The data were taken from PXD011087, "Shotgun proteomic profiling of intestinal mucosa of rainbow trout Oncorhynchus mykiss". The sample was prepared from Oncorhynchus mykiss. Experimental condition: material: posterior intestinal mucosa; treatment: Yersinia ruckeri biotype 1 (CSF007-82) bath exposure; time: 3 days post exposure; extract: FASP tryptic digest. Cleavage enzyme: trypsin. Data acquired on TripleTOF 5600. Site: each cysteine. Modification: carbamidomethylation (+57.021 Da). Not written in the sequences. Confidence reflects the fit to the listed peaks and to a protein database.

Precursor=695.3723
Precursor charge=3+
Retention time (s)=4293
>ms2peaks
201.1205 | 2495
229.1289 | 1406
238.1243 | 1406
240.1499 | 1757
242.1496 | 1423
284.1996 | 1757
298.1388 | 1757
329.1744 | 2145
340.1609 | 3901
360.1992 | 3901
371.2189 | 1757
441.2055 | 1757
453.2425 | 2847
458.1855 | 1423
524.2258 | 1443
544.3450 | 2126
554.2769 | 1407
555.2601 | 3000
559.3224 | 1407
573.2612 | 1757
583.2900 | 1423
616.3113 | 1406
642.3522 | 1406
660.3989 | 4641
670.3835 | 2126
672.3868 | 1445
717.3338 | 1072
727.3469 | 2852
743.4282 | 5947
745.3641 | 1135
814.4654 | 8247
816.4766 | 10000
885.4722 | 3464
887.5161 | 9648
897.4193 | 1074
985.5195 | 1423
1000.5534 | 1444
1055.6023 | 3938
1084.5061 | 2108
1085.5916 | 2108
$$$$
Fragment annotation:
* 660.3989 = y6
* 816.4766 = y8 +GV
* 887.5161 = y9 +A
* 670.3835 = y14 2+
* 573.2612 = b5
* 745.3641 = b7 +AT
* 1084.5061 = b11
* 298.1388 = b3-H2O
* 555.2601 = b5-H2O
* 727.3469 = b7-H2O
* 242.1496 = LAG internal
* 340.1609 = PGGQ internal
* 453.2425 = PGGQL internal
Match: ESVWAATPGGQLAGVTVAEIK (90%)
Modified residues: none
Precursor mass error: +0.0 ppm
Intensity explained: 44%
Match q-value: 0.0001
Source protein: Profilin (PROF1, C1BHQ1)
Protein's organism: Oncorhynchus mykiss
Observed mass: 2083.095 Da
Order not fixed by the main ion series: E1-A5, A6-T7, P8-Q11, G14-V15, T16-K21